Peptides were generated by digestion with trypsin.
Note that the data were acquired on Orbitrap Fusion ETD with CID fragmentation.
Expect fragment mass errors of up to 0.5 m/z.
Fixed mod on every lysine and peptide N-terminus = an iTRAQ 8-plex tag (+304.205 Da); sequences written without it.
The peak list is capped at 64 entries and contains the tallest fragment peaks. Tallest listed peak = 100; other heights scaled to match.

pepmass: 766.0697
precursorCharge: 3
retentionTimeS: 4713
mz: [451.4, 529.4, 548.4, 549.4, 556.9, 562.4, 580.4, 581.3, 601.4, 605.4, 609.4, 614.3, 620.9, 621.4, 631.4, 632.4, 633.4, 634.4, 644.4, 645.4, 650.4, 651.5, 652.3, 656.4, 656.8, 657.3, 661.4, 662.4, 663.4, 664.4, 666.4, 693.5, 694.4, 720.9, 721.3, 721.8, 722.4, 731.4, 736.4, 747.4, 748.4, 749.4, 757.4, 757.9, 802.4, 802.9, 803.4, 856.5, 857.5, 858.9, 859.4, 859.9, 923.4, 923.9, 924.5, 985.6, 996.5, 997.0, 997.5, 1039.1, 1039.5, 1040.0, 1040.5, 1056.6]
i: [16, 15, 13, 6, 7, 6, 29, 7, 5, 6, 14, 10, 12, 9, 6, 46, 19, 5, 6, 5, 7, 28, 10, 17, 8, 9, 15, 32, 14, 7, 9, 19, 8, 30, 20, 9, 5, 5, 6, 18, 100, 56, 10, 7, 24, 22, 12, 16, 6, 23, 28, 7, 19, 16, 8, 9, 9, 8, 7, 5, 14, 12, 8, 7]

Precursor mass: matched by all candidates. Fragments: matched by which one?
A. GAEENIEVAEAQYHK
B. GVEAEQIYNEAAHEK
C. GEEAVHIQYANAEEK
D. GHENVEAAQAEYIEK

Best fit: D
Tally of matched b and y ions: 4 for A, 7 for B, 7 for C and 14 for D.

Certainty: confident
Matched peaks: 451.4 y1; 580.4 y2; 693.5 y3; 856.5 y4; 985.6 y5; 1056.6 y6; 556.9 b8++; 620.9 b9++; 656.4 b10++; 720.9 b11++; 802.4 b12++; 858.9 b13++; 923.4 b14++; 562.4 y2-H2O; 581.3 y2 isotope; 694.4 y3 isotope; 857.5 y4 isotope